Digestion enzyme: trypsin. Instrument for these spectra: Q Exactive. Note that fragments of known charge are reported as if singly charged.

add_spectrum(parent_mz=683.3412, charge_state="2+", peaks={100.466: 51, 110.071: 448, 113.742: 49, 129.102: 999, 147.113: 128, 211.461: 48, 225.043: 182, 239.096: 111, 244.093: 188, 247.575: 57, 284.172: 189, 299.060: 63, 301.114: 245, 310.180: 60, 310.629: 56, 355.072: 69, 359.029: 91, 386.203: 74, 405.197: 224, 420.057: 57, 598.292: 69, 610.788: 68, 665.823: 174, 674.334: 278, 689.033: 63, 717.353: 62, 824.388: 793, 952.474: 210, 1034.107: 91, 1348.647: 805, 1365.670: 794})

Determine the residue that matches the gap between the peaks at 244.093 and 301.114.
The residue matching the gap of 57.021 is glycine (G), residue mass 57.021.

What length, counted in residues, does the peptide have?
12 residues.

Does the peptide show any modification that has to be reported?
No modifications to list.

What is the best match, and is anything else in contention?
QDGIKPEENAHK
Assignment confidence: 0.99

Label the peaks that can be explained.
147.113 y(1)
284.172 y(2)
598.292 y(5)
824.388 y(7)
244.093 b(2)
301.114 b(3)
129.102 y(1)-18
674.334 precursor-18^2
1365.670 precursor
110.071 immonium H

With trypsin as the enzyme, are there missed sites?
Count: 0.

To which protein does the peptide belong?
Neuromodulin (gap43, A0A8M1P7P8), residues 23 to 34.